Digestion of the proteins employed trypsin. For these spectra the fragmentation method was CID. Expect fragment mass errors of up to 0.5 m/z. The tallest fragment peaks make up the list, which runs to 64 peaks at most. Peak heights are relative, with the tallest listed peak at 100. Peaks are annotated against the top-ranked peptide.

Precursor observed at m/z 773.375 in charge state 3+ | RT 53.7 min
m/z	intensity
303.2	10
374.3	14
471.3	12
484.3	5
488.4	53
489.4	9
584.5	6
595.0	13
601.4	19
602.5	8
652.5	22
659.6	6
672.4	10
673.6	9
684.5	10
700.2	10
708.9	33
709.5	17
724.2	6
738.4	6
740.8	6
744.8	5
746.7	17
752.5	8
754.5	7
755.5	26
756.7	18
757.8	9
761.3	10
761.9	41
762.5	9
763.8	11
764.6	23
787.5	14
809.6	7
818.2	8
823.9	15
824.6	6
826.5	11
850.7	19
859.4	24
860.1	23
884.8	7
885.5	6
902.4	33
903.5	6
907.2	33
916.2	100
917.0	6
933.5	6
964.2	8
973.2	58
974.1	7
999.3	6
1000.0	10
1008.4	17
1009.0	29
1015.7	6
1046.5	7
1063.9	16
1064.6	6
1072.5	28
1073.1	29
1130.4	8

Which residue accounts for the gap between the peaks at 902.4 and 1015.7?
Measured gap 113.3 versus residue mass 113.1: a match to leucine or isoleucine (L/I).

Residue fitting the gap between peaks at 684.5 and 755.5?
Observed difference: 71.0. Matching residue: alanine (A). Residue mass: 71.0.

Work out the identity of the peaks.
303.2 is y2+, 374.3 is y3+, 471.3 is y4-NH3+, 488.4 is y4+, 489.4 is y4+ M+1, 584.5 is y5-NH3+, 595.0 is b11++, 601.4 is y5+, 602.5 is y5+ M+1, 652.5 is b12++, 672.4 is y6+, 684.5 is b6+, 708.9 is b13++, 755.5 is b7+, 787.5 is y7+, 818.2 is y15++, 823.9 is b15++, 826.5 is b8+, 850.7 is b16-H2O++, 859.4 is b16++, 885.5 is y8-NH3+, 902.4 is y8+, 903.5 is y8+ M+1, 907.2 is b17-H2O++, 916.2 is b17++, 964.2 is b18-H2O++, 973.2 is b18++, 1009.0 is b19++, 1015.7 is y9+, 1072.5 is b20++ or y20-H2O++

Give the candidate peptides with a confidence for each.
1. RLEGDIAAM[Oxidation]QSDLDDALNAQR - firm

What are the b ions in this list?
b6, b7, b8, b11, b12, b13, b15, b16, b17, b18 and b19.